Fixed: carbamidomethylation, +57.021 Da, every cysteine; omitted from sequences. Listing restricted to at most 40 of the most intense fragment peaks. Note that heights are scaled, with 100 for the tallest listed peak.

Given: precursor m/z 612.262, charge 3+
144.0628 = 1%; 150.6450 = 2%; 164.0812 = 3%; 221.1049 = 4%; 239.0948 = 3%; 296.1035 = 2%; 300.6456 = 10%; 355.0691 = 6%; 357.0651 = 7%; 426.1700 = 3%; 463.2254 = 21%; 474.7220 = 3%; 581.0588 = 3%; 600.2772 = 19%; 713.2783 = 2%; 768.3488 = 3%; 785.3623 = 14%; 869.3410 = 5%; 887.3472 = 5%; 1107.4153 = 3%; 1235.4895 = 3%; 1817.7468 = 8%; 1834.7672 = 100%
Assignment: (+26.02)-HGSSSGSSSSYGQHGSGSR
Match confidence: low, 40%
Interpreted peaks:
mz,ion
164.0812,b1
221.1049,b2
300.6456,y6++
463.2254,y5
474.7220,y9++
600.2772,y6
713.2783,b8
785.3623,y8
869.3410,b10-H2O
887.3472,b10
1235.4895,b13
1834.7672,prec

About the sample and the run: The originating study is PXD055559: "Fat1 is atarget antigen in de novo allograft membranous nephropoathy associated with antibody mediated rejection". Species: Homo sapiens. Recorded for this sample: material: kidney allograft glomeruli (laser-microdissected, FFPE). For digestion, trypsin was used. Recorded on Q Exactive.